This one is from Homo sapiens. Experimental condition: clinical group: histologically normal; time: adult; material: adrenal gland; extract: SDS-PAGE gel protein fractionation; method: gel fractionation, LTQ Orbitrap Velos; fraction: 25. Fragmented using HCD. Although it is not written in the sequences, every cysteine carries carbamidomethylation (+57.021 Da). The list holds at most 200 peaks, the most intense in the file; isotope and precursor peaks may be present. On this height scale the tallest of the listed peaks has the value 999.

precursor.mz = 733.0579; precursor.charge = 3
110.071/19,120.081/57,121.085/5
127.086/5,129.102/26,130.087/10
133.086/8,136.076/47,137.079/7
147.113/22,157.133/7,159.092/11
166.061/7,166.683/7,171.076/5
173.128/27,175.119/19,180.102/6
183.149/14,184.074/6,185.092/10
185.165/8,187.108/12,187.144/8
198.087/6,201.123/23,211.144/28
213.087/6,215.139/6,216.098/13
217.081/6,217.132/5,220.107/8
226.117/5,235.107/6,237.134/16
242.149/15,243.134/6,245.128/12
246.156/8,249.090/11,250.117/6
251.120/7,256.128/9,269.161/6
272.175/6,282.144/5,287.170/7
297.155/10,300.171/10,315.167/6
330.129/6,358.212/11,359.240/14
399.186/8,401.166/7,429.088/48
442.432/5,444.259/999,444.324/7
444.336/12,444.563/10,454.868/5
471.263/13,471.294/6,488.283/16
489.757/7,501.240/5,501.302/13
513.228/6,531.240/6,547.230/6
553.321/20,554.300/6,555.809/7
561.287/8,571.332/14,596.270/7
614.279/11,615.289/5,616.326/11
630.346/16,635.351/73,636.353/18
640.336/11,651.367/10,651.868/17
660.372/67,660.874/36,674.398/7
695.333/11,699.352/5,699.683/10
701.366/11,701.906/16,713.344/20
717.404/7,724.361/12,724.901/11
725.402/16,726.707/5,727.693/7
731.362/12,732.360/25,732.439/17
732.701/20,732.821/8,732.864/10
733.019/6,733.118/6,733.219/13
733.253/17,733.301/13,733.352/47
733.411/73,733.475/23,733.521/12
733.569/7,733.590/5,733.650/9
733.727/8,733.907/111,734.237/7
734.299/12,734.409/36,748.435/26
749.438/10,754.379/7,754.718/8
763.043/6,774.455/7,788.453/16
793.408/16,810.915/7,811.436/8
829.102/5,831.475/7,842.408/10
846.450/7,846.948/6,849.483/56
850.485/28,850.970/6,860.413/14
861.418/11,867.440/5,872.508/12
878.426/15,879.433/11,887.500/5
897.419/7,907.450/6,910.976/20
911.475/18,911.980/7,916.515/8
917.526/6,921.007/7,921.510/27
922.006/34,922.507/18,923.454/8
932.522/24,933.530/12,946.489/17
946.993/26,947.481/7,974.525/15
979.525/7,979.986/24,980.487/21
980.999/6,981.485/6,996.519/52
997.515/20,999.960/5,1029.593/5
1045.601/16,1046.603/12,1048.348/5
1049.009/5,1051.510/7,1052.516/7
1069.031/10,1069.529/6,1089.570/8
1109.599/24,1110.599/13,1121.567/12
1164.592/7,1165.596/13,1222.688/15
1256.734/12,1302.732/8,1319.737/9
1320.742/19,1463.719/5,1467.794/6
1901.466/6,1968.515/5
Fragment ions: [(120.081, "Imm-F"), (121.085, "Imm-F M+1"), (175.119, "y1"), (198.087, "b3-H2O"), (216.098, "b3"), (246.156, "y2"), (287.170, "a4"), (297.155, "b4-H2O"), (315.167, "b4"), (358.212, "int. FPL"), (359.240, "y3"), (471.263, "int. PLLM[+15.9949]"), (471.294, "int. FPLL"), (488.283, "y4"), (489.757, "y8-H2O++"), (513.228, "b6-H2O"), (531.240, "b6"), (614.279, "b7-H2O"), (635.351, "y5"), (636.353, "y5 M+1"), (651.367, "y11-H2O++"), (660.372, "y11++"), (660.874, "y11++ M+1"), (713.344, "b8-H2O"), (724.901, "y12-H2O++"), (725.402, "y12-H2O++ M+1"), (731.362, "b8"), (748.435, "y6"), (749.438, "y6 M+1"), (831.475, "y7-H2O"), (849.483, "y7"), (850.485, "y7 M+1"), (860.413, "b9-H2O"), (861.418, "b9-H2O M+1"), (878.426, "b9"), (879.433, "b9 M+1"), (932.522, "y8-CH4SO"), (933.530, "y8-CH4SO M+1"), (996.519, "y8"), (997.515, "y8 M+1"), (1045.601, "y9-CH4SO"), (1046.603, "y9-CH4SO M+1"), (1109.599, "y9"), (1110.599, "y9 M+1"), (1222.688, "y10"), (1319.737, "y11")]
Interpretation: AGSVDTTVFPLLM[+15.9949]TLFELAR
How sure: 0.99
Runners-up: n/a
Error: +0.8 ppm
Share of listed intensity explained: 23%
Source protein: Cytochrome P450 11B1, mitochondrial (CYP11B1, P15538)
Location: 313-332
Organism: Homo sapiens
Measured neutral mass: 2196.152 Da
Order not fixed by the main ion series: A1-S3, D5-T6, T7-V8